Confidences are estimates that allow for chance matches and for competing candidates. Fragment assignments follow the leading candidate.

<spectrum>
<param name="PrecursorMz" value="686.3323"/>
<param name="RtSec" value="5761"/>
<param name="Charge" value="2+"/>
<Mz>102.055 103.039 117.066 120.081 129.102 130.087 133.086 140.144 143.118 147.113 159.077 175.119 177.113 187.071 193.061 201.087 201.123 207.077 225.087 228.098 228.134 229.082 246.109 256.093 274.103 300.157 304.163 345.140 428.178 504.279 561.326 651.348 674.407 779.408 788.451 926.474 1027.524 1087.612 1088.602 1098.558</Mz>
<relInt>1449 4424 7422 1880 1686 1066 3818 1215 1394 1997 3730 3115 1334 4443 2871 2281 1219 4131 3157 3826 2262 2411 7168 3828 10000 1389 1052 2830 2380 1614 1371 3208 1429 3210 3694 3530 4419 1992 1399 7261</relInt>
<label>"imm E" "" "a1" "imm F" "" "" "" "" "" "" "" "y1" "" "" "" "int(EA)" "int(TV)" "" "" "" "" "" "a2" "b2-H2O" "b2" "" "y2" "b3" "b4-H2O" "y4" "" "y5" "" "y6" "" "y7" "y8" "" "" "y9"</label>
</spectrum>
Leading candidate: [+57.0215]-SEATFQFTVER
Certainty: fair
Next best: SE[+57.0215]ATFQFTVER, speculative
The peaks do not settle the modification site.

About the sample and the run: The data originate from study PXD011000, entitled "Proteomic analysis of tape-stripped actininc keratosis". The sample under study is from Homo sapiens. Experimental condition: material: skin stratum corneum (tape strip); clinical group: normal skin. Digest: trypsin. The instrument in this experiment was Q Exactive; ions were fragmented by HCD.